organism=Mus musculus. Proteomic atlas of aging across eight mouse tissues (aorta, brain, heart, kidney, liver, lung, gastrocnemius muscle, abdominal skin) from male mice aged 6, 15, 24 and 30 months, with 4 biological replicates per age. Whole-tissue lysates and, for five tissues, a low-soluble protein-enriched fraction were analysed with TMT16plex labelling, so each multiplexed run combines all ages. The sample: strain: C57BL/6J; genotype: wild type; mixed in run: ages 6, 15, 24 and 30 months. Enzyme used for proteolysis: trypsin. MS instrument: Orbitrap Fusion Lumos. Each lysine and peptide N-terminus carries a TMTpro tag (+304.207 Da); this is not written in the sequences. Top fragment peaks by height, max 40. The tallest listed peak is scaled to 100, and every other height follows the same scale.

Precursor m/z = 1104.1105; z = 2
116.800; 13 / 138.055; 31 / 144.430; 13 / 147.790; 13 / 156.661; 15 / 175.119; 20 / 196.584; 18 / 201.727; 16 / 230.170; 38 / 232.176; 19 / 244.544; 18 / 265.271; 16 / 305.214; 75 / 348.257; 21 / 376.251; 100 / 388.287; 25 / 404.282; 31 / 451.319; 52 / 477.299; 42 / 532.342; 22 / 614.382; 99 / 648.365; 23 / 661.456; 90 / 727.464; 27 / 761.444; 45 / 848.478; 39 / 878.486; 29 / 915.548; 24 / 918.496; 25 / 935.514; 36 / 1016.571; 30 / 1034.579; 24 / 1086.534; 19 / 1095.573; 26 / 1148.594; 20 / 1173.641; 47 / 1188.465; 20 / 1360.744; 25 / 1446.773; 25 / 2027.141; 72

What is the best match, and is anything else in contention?
  ATGGGLSSVGGGSSTIKY - 99%

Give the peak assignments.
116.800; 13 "?" / 138.055; 31 "?" / 144.430; 13 "?" / 147.790; 13 "?" / 156.661; 15 "?" / 175.119; 20 "?" / 196.584; 18 "?" / 201.727; 16 "?" / 230.170; 38 "?" / 232.176; 19 "?" / 244.544; 18 "?" / 265.271; 16 "?" / 305.214; 75 "tag ion" / 348.257; 21 "a1" / 376.251; 100 "b1" / 388.287; 25 "?" / 404.282; 31 "?" / 451.319; 52 "?" / 477.299; 42 "b2" / 532.342; 22 "?" / 614.382; 99 "y2" / 648.365; 23 "b5" / 661.456; 90 "?" / 727.464; 27 "y3" / 761.444; 45 "b6" / 848.478; 39 "b7" / 878.486; 29 "?" / 915.548; 24 "y5" / 918.496; 25 "?" / 935.514; 36 "b8" / 1016.571; 30 "b9-H2O" / 1034.579; 24 "b9" / 1086.534; 19 "?" / 1095.573; 26 "?" / 1148.594; 20 "?" / 1173.641; 47 "y9" / 1188.465; 20 "?" / 1360.744; 25 "?" / 1446.773; 25 "y12" / 2027.141; 72 "?"

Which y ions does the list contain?
y2, y3, y5, y9 and y12.

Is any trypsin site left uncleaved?
Missed sites: 1, after K17.

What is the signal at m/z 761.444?
Peak m/z 761.444 -> b6: the first 6 residues (ATGGGL), charge 1+.

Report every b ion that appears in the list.
b1, b2, b5, b6, b7, b8 and b9.